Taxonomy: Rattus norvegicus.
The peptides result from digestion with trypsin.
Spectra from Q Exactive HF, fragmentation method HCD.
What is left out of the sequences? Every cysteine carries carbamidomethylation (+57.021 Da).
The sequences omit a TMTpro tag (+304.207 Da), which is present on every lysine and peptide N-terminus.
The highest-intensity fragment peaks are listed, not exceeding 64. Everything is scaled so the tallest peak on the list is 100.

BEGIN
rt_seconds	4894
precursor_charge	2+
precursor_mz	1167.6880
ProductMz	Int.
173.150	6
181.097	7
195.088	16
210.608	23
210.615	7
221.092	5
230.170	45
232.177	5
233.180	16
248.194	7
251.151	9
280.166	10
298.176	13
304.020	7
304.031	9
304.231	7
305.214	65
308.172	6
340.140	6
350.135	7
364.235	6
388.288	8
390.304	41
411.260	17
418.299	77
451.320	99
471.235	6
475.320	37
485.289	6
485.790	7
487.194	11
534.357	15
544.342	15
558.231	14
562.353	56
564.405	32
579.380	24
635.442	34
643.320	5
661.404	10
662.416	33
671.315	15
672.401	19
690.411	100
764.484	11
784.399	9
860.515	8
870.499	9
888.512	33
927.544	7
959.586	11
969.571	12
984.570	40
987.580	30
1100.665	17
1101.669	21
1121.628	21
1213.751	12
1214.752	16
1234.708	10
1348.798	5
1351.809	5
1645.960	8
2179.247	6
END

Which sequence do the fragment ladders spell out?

The precursor m/z of 1167.6880 at charge 2+ translates to a neutral mass of 2333.361 Da.

y series, reading in from the C-terminus, initial value water plus a proton (19.018):
y1 451.320: +432.302 = K(+304.21)
y2 564.405: +113.085 = L/I
y3 635.442: +71.037 = A
y4 764.484: +129.042 = E
y5 927.544: +163.060 = Y
y6 984.570: +57.026 = G
y7 1121.628: +137.058 = H
y8 1234.708: +113.080 = L/I
Between the last y ion and the whole peptide (MH+): 1099.66 = a gap, left open

b series, N-terminal end first, starting from the mass of a proton (1.007):
b1 418.299: +417.292 = L/I with the terminal +304.21
b2 475.320: +57.021 = G
b3 562.353: +87.033 = S
b4 690.411: +128.058 = Q
b6 888.512: +198.101 = a gap that fits P + T (order open)
b7 987.580: +99.068 = V
b8 1100.665: +113.085 = L/I
b9 1213.751: +113.086 = L/I

What the steps support is LGSQ[198.101]VLLHGYEALK; they leave the rest open. Read L as L or I.

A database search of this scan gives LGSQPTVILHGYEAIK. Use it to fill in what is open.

198.101 Da is PT, whose residues add up to 198.100.
Calculated mass 2333.360 Da; observed 2333.361 Da.

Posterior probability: 0.99
Fragment annotation: 195.088 = int(HG), 221.092 = int(GY), 251.151 = int(LH), 280.166 = int(PTV-H2O), 298.176 = int(PTV), 305.214 = cleaved tag, 308.172 = int(LHG), 350.135 = int(GYE), 364.235 = int(ILH), 390.304 = a1+, 411.260 = int(PTVI), 418.299 = b1+, 451.320 = y1+, 471.235 = int(LHGY), 475.320 = b2+, 487.194 = int(HGYE), 534.357 = a3+, 544.342 = b3-H2O+, 562.353 = b3+, 564.405 = y2+, 635.442 = y3+, 661.404 = int(PTVILH), 662.416 = a4+, 672.401 = b4-H2O+, 690.411 = b4+, 764.484 = y4+, 860.515 = a6+, 870.499 = b6-H2O+, 888.512 = b6+, 927.544 = y5+, 959.586 = a7+, 969.571 = b7-H2O+, 984.570 = y6+, 987.580 = b7+, 1100.665 = b8+, 1101.669 = b8+ isotope, 1121.628 = y7+, 1213.751 = b9+, 1214.752 = b9+ isotope, 1234.708 = y8+